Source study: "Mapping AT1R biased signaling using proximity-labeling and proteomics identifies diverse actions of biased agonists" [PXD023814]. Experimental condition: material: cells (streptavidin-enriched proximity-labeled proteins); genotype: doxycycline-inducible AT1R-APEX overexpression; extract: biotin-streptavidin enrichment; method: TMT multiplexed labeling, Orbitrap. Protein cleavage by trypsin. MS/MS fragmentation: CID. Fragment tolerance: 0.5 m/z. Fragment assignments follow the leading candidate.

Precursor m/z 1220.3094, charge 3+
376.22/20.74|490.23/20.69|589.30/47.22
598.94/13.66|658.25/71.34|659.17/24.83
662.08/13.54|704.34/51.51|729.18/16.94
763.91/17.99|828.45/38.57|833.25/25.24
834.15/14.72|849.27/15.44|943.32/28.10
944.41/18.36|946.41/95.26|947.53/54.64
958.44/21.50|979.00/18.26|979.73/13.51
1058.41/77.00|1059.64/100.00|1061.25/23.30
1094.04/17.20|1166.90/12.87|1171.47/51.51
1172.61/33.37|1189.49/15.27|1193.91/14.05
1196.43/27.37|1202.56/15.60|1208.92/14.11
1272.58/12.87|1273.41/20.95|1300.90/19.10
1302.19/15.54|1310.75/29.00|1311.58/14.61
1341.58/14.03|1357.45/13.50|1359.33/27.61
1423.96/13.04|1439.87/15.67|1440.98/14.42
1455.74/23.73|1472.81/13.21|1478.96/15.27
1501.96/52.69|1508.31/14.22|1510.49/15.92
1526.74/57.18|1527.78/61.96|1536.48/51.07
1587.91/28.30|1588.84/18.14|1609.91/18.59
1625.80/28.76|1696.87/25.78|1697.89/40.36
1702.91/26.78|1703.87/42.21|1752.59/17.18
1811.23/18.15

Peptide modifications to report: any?
Yes, as follows: a TMT 6/10/11-plex tag on the N-terminus and a TMT 6/10/11-plex tag on K29.

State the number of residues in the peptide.
A total of 29 residues.

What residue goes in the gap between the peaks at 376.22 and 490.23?
Gap 114.01: asparagine (N), residue mass 114.04.

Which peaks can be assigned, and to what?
[(376.22, "y(1)"), (490.23, "y(2)"), (589.30, "y(3)"), (598.94, "y(8)²⁺"), (658.25, "b(4)"), (659.17, "b(4) iso1"), (704.34, "y(4)"), (729.18, "b(5)"), (763.91, "y(11)²⁺"), (828.45, "b(6)"), (833.25, "y(5)"), (834.15, "y(5) iso1"), (943.32, "b(7)"), (944.41, "b(7) iso1"), (946.41, "y(6)"), (947.53, "y(6) iso1"), (979.00, "y(15)²⁺"), (1058.41, "b(8)"), (1059.64, "y(7)"), (1094.04, "y(17)²⁺"), (1171.47, "b(9)"), (1172.61, "b(9) iso1"), (1193.91, "y(19)²⁺"), (1196.43, "y(8)"), (1272.58, "b(10)"), (1300.90, "b(22)²⁺ or y(21)²⁺"), (1310.75, "y(9)"), (1311.58, "y(9) iso1"), (1341.58, "b(11)-H2O"), (1357.45, "b(23)²⁺"), (1439.87, "y(10)"), (1440.98, "y(10) iso1"), (1472.81, "b(12)"), (1526.74, "y(11)"), (1587.91, "b(13)"), (1588.84, "b(13) iso1"), (1625.80, "y(12)"), (1696.87, "y(13)"), (1702.91, "b(14)")]

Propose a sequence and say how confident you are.
[+229.1629]-VLTDAVDDITSIDDFLAVSENHILEDVNK[+229.1629] (confidence 99%)

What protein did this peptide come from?
Catenin alpha-1 (CTNNA1, P35221), residues 497 to 525.